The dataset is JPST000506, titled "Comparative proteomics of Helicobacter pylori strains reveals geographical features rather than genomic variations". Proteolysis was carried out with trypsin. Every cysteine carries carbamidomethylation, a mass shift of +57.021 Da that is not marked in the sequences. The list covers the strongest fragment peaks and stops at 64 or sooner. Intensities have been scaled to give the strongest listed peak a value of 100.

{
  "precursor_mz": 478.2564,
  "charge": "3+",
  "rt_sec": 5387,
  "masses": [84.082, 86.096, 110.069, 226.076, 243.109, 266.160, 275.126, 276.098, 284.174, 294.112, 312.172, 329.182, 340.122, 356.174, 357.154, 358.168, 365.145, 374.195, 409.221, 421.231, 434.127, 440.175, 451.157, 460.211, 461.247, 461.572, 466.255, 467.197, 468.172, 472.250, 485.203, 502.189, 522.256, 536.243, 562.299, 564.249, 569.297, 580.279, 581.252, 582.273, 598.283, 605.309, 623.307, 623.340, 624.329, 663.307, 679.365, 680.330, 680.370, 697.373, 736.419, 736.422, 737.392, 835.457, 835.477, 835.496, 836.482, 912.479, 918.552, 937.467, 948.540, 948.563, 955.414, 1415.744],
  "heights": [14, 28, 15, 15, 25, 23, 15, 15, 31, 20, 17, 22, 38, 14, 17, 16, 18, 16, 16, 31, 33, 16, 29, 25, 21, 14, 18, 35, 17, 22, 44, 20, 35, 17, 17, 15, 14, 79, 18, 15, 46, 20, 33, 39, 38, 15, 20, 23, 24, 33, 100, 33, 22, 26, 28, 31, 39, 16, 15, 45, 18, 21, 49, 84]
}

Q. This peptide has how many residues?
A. 12 residues.

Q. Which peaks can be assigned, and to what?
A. 284.174 -> y(2) +HK, 421.231 -> y(3) +H, 312.172 -> y(5)++ +TT, 736.419 -> y(6) +I, 835.477 -> y(7) +V, 948.563 -> y(8) +I, 243.109 -> b(2) +QN, 357.154 -> b(3) +N, 485.203 -> b(4) +Q, 598.283 -> b(5) +I, 697.373 -> b(6) +V, 266.160 -> y(2)-H2O, 605.309 -> y(5)-H2O, 340.122 -> b(3)-NH3, 467.197 -> b(4)-H2O, 580.279 -> b(5)-H2O, 679.365 -> b(6)-H2O, 680.330 -> b(6)-NH3, 472.250 -> precursor-H2O+++, 84.082 -> imm K-NH3, 86.096 -> imm L/I, 110.069 -> imm H

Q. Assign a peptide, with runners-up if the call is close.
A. QNNQIVITTHHK
Confidence in the match: 0.99

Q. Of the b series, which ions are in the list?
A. b2, b3, b4, b5 and b6.

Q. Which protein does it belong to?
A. Endonuclease MutS2 (mutS2, Q9ZLL4, Helicobacter pylori), residues 437 to 448.

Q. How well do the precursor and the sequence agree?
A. m/z calculated: 478.2600. Resulting error: -7.6 ppm.